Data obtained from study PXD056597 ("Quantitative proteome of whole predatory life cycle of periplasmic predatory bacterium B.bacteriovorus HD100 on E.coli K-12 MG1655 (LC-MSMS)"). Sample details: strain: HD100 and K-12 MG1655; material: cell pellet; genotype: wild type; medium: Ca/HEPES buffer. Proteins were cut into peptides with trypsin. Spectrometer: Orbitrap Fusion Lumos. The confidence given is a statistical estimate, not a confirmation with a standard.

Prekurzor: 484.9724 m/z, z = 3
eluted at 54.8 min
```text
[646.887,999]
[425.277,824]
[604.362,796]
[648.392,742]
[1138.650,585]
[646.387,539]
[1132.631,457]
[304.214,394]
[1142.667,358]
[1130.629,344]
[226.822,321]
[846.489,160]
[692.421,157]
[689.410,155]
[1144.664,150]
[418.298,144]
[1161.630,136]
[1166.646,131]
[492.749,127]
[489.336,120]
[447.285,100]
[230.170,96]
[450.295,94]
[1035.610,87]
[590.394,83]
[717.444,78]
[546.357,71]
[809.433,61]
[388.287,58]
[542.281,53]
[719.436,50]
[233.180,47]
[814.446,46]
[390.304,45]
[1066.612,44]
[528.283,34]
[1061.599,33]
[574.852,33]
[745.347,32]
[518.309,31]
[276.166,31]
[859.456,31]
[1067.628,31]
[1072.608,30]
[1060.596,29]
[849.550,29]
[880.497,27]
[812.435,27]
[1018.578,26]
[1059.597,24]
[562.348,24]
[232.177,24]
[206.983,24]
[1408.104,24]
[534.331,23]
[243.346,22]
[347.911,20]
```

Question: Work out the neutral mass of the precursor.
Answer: Evaluating 3 × (m/z − 1.00728) gives 1451.895 Da.

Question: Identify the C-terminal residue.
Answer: R (arginine).

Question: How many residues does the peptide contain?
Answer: Its length is 7 residues.

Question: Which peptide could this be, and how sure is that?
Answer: (+304.21)-LADLEK(+304.21)R (0.90)

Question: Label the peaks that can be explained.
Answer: 304.214 = y2++, 849.550 = y4, 425.277 = y4++, 1035.610 = y6, 518.309 = y6++, 418.298 = b1, 489.336 = b2, 604.362 = b3, 717.444 = b4, 846.489 = b5, 590.394 = y2-NH3, 719.436 = y3-NH3, 1018.578 = y6-NH3, 390.304 = a1

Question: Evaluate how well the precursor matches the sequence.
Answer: The calculated m/z is 484.9725, so the error is -0.2 ppm.